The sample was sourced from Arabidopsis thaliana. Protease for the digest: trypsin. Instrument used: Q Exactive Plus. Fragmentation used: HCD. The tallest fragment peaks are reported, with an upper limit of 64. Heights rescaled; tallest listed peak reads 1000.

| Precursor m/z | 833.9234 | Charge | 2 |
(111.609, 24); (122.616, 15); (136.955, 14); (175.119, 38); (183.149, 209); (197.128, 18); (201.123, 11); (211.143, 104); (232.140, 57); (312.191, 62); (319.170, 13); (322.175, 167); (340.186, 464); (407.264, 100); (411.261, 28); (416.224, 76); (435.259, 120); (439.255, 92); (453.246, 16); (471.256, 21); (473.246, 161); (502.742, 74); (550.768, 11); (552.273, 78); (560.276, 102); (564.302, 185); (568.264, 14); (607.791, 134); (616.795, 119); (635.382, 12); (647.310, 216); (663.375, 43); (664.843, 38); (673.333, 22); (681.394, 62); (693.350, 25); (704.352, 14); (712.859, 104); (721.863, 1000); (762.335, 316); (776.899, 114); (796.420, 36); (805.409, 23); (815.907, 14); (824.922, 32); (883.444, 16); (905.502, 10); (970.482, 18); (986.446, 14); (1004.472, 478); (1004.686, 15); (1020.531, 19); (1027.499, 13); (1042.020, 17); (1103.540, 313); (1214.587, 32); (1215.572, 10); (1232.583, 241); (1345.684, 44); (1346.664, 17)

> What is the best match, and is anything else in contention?
(pyro)-QIPIEVK(gg)DSSGPSGR, 99%

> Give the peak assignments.
721.863 (y13++), 1004.472 (y9), 340.186 (PIE internal), 762.335 (y8), 1103.540 (y10), 1232.583 (y11), 647.310 (y7), 183.149 (IP-CO internal), 564.302 (b5), 322.175 (b3), 473.246 (y5), 607.791 (y11-H2O++), 435.259 (b4), 616.795 (y11++), 712.859 (y13-H2O++), 211.143 (IP internal), 560.276 (y6), 407.264 (a4), 439.255 (PIEV internal), 552.273 (y10++), 416.224 (y4), 502.742 (y9++), 681.394 (PIEVK(gg) internal), 232.140 (y2), 663.375 (b6), 175.119 (y1), 796.420 (PIEVK(gg)D internal), 824.922 (parent-H2O++), 673.333 (y12++), 471.256 (EVK(gg) internal), 1020.531 (b8), 197.128 (a2), 453.246 (EVK(gg)-H2O internal), 319.170 (y3), 905.502 (b7)

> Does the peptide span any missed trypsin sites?
No.